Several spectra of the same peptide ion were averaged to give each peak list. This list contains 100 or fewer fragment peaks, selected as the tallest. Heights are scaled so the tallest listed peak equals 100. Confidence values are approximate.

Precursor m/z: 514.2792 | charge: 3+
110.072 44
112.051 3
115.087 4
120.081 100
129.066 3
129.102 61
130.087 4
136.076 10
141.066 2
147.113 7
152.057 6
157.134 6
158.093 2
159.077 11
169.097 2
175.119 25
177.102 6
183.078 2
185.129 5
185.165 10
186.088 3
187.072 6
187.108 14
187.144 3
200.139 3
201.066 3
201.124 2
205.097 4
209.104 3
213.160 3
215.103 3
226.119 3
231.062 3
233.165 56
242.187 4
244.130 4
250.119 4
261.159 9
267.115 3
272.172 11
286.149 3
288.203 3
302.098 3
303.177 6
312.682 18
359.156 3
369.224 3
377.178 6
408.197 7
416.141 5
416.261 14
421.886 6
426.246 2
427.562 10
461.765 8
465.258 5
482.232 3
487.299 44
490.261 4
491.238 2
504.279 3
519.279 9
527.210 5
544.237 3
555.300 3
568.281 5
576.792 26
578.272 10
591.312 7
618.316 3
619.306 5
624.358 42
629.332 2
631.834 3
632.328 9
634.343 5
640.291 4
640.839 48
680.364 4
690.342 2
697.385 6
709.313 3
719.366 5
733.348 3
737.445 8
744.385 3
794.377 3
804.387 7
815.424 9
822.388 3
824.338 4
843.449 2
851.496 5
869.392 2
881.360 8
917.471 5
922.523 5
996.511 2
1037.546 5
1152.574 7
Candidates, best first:
1) FLKDDANIHAIQR - very strong
Modified residues: none
Formula: C68H109N21O20
Theoretical neutral mass: 1539.8158 Da
Stretches of unproven order: none
Matched peaks: {"y1": 175.119, "y2": 303.177, "y3": 416.261, "y4": 487.299, "y5": 624.358, "y5^2+": 312.682, "y6": 737.445, "y6^2+": 369.224, "y7^2+": 426.246, "y8": 922.523, "y8^2+": 461.765, "y9": 1037.546, "y9^2+": 519.279, "y10": 1152.574, "y10^2+": 576.792, "y11^2+": 640.839, "y11^3+": 427.562, "y12^2+": 697.385, "y12^3+": 465.258, "b2": 261.159, "b4": 504.279, "b5": 619.306, "b6": 690.342, "b7": 804.387, "b8": 917.471, "y1-NH3": 158.093, "y2-NH3": 286.149, "y10-NH3^2+": 568.281, "y11-H2O^2+": 631.834, "y11-NH3^2+": 632.328, "b4-NH3^2+": 244.130, "a2": 233.165, "a5": 591.312, "internal-AI-CO": 157.134, "internal-DA-CO": 159.077, "internal-AI": 185.129, "internal-AN": 186.088, "internal-DA": 187.072, "internal-HA": 209.104, "internal-DD": 231.062, "internal-LK": 242.187, "internal-DDA": 302.098, "internal-KDD": 359.156, "internal-DDAN": 416.141, "imm H": 110.072, "imm F": 120.081}

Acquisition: Species of origin: Escherichia coli. The method of fragmentation was HCD.